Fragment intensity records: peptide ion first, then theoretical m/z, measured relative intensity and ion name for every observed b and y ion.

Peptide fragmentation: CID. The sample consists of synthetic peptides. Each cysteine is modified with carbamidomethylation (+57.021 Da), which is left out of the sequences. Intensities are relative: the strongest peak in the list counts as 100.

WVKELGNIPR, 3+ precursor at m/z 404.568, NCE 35
136.589=2 (y2++)
175.119=4 (y1)
193.132=2 (y3++)
250.153=7 (y4++)
272.150=100 (b4++)
272.172=100 (y2)
278.664=14 (y5++)
286.155=15 (b2)
328.692=3 (b5++)
335.206=5 (y6++)
357.203=14 (b6++)
385.256=26 (y3)
399.727=1 (y7++)
414.224=6 (b7++)
414.250=6 (b3)
463.775=87 (y8++)
470.766=8 (b8++)
499.299=20 (y4)
513.309=50 (y9++)
519.293=2 (b9++)
543.293=3 (b4)
556.320=16 (y5)
656.377=4 (b5)
669.404=1 (y6)
713.398=4 (b6)
798.447=5 (y7)
827.441=10 (b7)
926.542=1 (y8)
940.525=1 (b8)

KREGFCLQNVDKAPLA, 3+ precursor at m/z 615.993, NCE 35
203.139=2 (y2)
236.137=1 (b4++)
250.166=1 (y5++)
285.203=3 (b2)
300.192=27 (y3)
307.679=1 (y6++)
309.672=1 (b5++)
357.213=1 (y7++)
371.229=9 (y4)
389.687=5 (b6++)
414.235=6 (y8++)
414.246=6 (b3)
446.229=16 (b7++)
471.267=2 (b4)
478.264=4 (y9++)
499.324=7 (y5)
510.258=30 (b8++)
567.280=31 (b9++)
614.351=1 (y6)
614.821=1 (y11++)
616.814=1 (b10++)
618.336=1 (b5)
674.327=24 (b11++)
688.356=3 (y12++)
713.419=21 (y7)
716.866=1 (y13++)
738.375=25 (b12++)
773.893=100 (b13++)
778.366=6 (b6)
822.420=8 (b14++)
827.462=33 (y8)
859.438=15 (y15++)
878.962=53 (b15++)
891.451=7 (b7)
955.521=5 (y9)
1019.509=7 (b8)
1068.605=1 (y10)
1133.552=1 (b9)
1347.647=1 (b11)
1475.742=1 (b12)

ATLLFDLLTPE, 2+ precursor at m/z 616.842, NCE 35
245.113=74 (y2)
286.176=4 (b3)
346.161=73 (y3)
399.260=10 (b4)
459.245=11 (y4)
546.329=43 (b5)
572.329=52 (y5)
661.356=33 (b6)
687.356=36 (y6)
774.440=11 (b7)
834.424=12 (y7)
887.524=100 (b8)
947.508=3 (y8)
988.571=72 (b9)
1060.593=1 (y9)
1085.624=10 (b10)
1161.640=1 (y10)

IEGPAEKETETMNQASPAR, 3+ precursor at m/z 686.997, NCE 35
243.134=11 (b2)
246.156=2 (y2)
251.143=2 (y5++)
300.155=5 (b3)
315.172=5 (y6++)
343.209=37 (y3)
363.195=4 (b7++)
372.193=15 (y7++)
397.208=4 (b4)
430.241=76 (y4)
437.714=7 (y8++)
468.245=4 (b5)
478.240=7 (b9++)
488.237=18 (y9++)
501.278=94 (y5)
542.761=8 (b10++)
593.285=22 (b11++)
597.288=18 (b6)
603.283=7 (y11++)
629.337=41 (y6)
658.806=99 (b12++)
715.827=18 (b13++)
725.383=2 (b7)
731.851=9 (y13++)
743.379=54 (y7)
779.856=82 (b14++)
796.373=7 (y14++)
815.375=66 (b15++)
831.891=6 (y15++)
854.425=4 (b8)
858.891=29 (b16++)
874.420=12 (y8)
880.418=8 (y16++)
907.417=4 (b17++)
908.928=100 (y17++)
942.936=5 (b18++)
955.473=5 (b9)
973.450=10 (y18++)
975.468=7 (y9)
1084.516=12 (b10)
1104.510=1 (y10)
1185.563=6 (b11)
1205.558=1 (y11)
1316.604=8 (b12)
1430.647=2 (b13)
1591.738=1 (y14)